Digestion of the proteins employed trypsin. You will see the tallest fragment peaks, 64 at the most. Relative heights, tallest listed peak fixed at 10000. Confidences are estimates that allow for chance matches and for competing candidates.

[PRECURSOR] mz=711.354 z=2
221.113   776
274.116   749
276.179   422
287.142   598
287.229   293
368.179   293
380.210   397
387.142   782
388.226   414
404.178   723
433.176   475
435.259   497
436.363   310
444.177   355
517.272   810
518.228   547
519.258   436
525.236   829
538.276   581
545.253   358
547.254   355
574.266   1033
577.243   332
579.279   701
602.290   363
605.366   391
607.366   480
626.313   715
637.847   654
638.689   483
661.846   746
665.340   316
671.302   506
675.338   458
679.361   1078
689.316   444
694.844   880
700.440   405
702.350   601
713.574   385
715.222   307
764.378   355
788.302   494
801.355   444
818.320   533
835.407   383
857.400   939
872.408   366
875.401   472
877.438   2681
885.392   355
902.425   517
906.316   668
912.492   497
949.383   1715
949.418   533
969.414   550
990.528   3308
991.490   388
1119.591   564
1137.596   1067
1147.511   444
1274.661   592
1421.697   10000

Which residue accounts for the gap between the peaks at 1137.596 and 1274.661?
Measured gap 137.065 versus residue mass 137.059: a match to histidine (H).

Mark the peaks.
877.438  y9
990.528  y10
1137.596  y11
1274.661  y12
545.253  b4
689.316  b6
949.383  b8
1147.511  b10
574.266  b10++
1119.591  y11-H2O
538.276  b5-CH4SO
671.302  b6-H2O
885.392  b8-CH4SO
404.178  a3
702.350  parent-H2O++
1421.697  parent

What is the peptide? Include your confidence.
M[+15.9949]HFLGSEMVVAGK (almost certain)

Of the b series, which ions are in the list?
b4, b6, b8 and b10.

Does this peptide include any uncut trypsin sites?
None were missed.